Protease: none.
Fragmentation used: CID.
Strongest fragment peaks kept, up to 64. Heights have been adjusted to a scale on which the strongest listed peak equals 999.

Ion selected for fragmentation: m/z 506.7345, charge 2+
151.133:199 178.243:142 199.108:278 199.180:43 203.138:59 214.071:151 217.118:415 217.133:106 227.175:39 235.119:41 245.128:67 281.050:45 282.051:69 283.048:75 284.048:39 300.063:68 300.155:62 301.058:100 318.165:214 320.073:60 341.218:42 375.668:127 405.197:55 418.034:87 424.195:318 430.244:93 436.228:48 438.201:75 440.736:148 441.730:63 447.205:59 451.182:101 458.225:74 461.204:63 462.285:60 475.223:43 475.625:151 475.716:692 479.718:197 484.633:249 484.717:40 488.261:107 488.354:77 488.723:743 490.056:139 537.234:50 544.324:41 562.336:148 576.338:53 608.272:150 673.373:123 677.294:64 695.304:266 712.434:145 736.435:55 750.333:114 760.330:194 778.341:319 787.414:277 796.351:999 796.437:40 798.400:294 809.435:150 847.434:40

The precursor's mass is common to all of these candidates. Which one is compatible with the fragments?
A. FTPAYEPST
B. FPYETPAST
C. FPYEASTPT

Answer C: FPYEASTPT.

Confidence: 0.98
Peak labels:
217.118  y2
318.165  y3
405.197  y4
245.128  b2
537.234  b4
608.272  b5
695.304  b6
796.351  b7
199.108  y2-H2O
300.155  y3-H2O
458.225  y5-H2O
750.333  y7-H2O
677.294  b6-H2O
778.341  b7-H2O
217.133  a2
451.182  internal YEAS
461.204  internal PYEA